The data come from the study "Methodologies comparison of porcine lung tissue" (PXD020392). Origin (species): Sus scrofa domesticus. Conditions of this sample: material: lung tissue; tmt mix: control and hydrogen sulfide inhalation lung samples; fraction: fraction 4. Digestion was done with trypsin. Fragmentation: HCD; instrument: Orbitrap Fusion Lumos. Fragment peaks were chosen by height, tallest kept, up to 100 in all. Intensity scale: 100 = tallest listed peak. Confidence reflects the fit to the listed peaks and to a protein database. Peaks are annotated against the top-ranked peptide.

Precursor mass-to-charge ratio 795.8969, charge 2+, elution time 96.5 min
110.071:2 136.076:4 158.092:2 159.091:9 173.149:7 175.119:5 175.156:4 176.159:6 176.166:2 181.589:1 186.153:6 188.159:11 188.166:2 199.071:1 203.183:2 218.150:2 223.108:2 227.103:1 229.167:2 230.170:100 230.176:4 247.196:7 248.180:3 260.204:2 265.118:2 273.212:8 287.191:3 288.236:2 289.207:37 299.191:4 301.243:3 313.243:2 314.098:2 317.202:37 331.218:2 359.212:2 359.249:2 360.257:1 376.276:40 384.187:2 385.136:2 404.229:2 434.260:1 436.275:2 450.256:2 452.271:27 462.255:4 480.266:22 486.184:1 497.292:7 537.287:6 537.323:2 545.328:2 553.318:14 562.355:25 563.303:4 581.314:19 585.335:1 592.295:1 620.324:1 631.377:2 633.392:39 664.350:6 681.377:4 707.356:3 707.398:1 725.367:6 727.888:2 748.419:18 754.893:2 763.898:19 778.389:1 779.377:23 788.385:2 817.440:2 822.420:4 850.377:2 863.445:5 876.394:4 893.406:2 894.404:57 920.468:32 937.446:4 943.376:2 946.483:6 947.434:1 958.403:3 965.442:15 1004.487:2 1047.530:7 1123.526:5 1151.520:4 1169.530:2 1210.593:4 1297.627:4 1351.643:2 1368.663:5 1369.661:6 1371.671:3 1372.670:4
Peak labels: 230.170 [cleaved tag]; 894.404 [b6-CH4SO+]; 376.276 [y1+]; 633.392 [y3+]; 289.207 [a1+]; 317.202 [b1+]; 452.271 [a2+]; 562.355 [y2+]; 779.377 [b5-CH4SO+]; 480.266 [b2+]; 581.314 [b3+]; 763.898 [precursor-CH4SO++]; 748.419 [y4+]; 965.442 [b7-CH4SO+]; 553.318 [a3+]; 159.091 [Imm-W]; 1047.530 [y7-CH4SO+]; 946.483 [y6-CH4SO+]; 664.350 [b4-CH4SO+]; 863.445 [y5+]; 563.303 [b3-H2O+]; 136.076 [Imm-Y]; 1151.520 [b8-CH4SO+]; 1210.593 [y8-CH4SO+]; 462.255 [b2-H2O+]; 958.403 [b6+]; 545.328 [y2-NH3+]; 359.249 [y1-NH3+]
Call: [TMT6plex]-SYTM[Oxidation]DDAWK[TMT6plex] (99%)
PTMs: a TMT 6/10/11-plex tag on the N-terminus, oxidation on M4 and a TMT 6/10/11-plex tag on K9; Monoisotopic mass: 1589.7801 Da; Mass error: -0.6 ppm; Matched intensity: 69%; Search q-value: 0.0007; Precursor neutral mass: 1589.779 Da; Order not fixed by the main ion series: none